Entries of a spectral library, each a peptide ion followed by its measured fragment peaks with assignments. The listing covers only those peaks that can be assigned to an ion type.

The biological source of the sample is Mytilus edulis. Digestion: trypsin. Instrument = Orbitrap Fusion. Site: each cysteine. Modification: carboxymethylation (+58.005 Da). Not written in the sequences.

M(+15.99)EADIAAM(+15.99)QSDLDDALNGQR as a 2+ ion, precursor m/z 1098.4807
277.087|47 = b2
348.123|54 = b3
463.151|100 = b4
474.245|64 = y4
587.325|44 = y5
658.366|65 = y6
773.393|71 = y7
888.417|92 = y8
1001.501|35 = y9
1203.562|67 = y11
1331.626|43 = y12
1414.660|39 = y13-CH4SO
1478.644|50 = y13
1549.691|51 = y14
1620.744|47 = y15
How sure: confident

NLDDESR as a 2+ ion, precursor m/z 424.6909
102.055|3 = immonium E
112.088|2 = immonium R-NH3
158.093|6 = y1-NH3
175.120|16 = y1
200.140|100 = a2
211.108|5 = b2-NH3
217.084|1 = int(ES)
228.135|5 = b2
231.062|5 = int(DD)
244.141|2 = y2-H2O
245.078|2 = int(DE)
245.126|8 = y2-NH3
262.152|48 = y2
332.109|2 = int(DES)
360.105|3 = int(DDE)
373.182|8 = y3-H2O
374.171|2 = y3-NH3
391.196|46 = y3
488.211|4 = y4-H2O
489.198|5 = y4-NH3
506.223|52 = y4
603.239|7 = y5-H2O
604.225|19 = y5-NH3
621.250|92 = y5
716.323|3 = y6-H2O
734.336|6 = y6
How sure: confident